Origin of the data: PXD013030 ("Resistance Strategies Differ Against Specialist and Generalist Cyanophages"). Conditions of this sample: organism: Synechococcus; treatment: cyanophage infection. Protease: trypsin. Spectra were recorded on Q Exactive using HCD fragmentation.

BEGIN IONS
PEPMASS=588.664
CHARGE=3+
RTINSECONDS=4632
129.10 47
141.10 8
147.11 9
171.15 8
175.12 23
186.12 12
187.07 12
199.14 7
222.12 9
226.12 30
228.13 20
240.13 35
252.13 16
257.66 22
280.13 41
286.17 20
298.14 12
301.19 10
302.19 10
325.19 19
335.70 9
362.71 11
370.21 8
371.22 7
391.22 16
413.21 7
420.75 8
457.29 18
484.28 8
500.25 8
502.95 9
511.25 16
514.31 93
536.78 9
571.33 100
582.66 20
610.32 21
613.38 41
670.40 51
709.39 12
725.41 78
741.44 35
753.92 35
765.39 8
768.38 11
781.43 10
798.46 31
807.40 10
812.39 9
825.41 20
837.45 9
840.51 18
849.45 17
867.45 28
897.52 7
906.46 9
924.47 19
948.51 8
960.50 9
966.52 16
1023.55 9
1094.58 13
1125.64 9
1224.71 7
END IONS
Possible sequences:
* (cam)-EKPQVGEVVQVGPGKR (low, 45%)
* EK(cam)PQVGEVVQVGPGKR (very low, 20%)
* E(cam)KPQVGEVVQVGPGKR (very low, 15%)
Observed mass: 1762.970 Da
Fragment matches for the first candidate: {"y1": 175.12, "b1": 187.07, "y5^2+": 257.66, "b2-17": 298.14, "PQV internal": 325.19, "y7-17^2+": 362.71, "y7^2+": 371.22, "b7^2+": 413.21, "y8^2+": 420.75, "y4": 457.29, "PQVGE internal": 511.25, "y5": 514.31, "precursor-18^3+": 582.66, "PQVGEV internal": 610.32, "y6": 613.38, "y14^2+": 725.41, "y7": 741.44, "b7-18": 807.40, "b7": 825.41, "y8": 840.51, "b8-18": 906.46, "b8": 924.47, "b9": 1023.55, "y11": 1125.64, "y12": 1224.71}